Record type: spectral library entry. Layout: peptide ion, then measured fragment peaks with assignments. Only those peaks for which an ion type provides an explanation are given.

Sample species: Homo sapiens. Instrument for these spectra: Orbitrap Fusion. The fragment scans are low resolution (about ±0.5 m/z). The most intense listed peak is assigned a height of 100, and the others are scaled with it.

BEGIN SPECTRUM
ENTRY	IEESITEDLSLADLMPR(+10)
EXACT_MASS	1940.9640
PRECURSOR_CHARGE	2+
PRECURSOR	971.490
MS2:
185.18 | 10.04 [y1]
215.15 | 33.86 [a2]
243.15 | 40.53 [b2]
264.18 | 13.79 [y2-18]
282.18 | 30.10 [y2]
372.21 | 14.58 [b3]
395.22 | 11.18 [y3-18]
413.29 | 27.66 [y3]
414.26 | 9.93 [y3 isotope]
441.20 | 29.86 [b4-18]
442.19 | 10.46 [b4-18 isotope]
459.18 | 18.96 [b4]
526.33 | 55.18 [y4]
527.30 | 14.86 [y4 isotope]
641.36 | 17.93 [y5]
712.39 | 24.56 [y6]
825.49 | 21.75 [y7]
826.53 | 9.12 [y7 isotope]
912.51 | 42.87 [y8]
913.49 | 28.98 [y8 isotope]
1025.63 | 47.71 [y9]
1026.65 | 19.91 [y9 isotope]
1140.60 | 45.12 [y10]
1141.60 | 33.74 [y10 isotope]
1269.64 | 33.01 [y11]
1270.66 | 28.12 [y11 isotope]
1370.69 | 100.00 [y12]
1371.65 | 82.76 [y12 isotope]
1483.76 | 13.78 [y13]
1570.74 | 14.21 [y14]
1571.75 | 14.95 [y14 isotope]
END SPECTRUM
Assignment confidence: very high, 99%

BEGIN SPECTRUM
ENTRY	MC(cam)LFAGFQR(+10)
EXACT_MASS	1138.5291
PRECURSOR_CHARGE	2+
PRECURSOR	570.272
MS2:
120.16 | 10.39 [immonium F]
185.13 | 17.20 [y1]
264.09 | 15.73 [a2]
274.12 | 9.05 [b2-18]
275.06 | 15.67 [b2-17]
292.12 | 64.60 [b2]
295.13 | 9.44 [y2-18 or y5^2]
405.23 | 15.91 [b3]
517.28 | 35.62 [y4]
518.24 | 7.47 [y4 isotope]
588.34 | 55.96 [y5]
589.33 | 15.16 [y5 isotope]
735.41 | 100.00 [y6]
736.39 | 37.13 [y6 isotope]
848.49 | 86.38 [y7]
849.46 | 42.65 [y7 isotope]
1008.52 | 24.37 [y8]
1009.48 | 15.53 [y8 isotope]
END SPECTRUM
Assignment confidence: very high, 99%

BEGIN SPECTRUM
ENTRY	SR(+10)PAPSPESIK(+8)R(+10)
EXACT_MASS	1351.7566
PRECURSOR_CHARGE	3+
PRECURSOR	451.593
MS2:
185.13 | 35.23 [y1]
226.14 | 8.46 [a2]
254.11 | 14.76 [b2]
260.22 | 16.09 [b5^2]
321.23 | 11.11 [y2]
323.24 | 49.32 [a3]
374.14 | 24.65 [y6^2]
394.24 | 17.13 [a4]
422.24 | 100.00 [b4]
423.22 | 14.73 [b4 isotope]
521.37 | 52.88 [y4]
522.36 | 8.28 [y4 isotope]
606.32 | 43.24 [b6]
607.25 | 15.20 [b6 isotope]
650.37 | 43.85 [y5]
651.38 | 12.84 [y5 isotope]
747.44 | 49.32 [y6]
748.41 | 15.58 [y6 isotope]
834.45 | 10.97 [y7]
END SPECTRUM
Assignment confidence: very high, 99%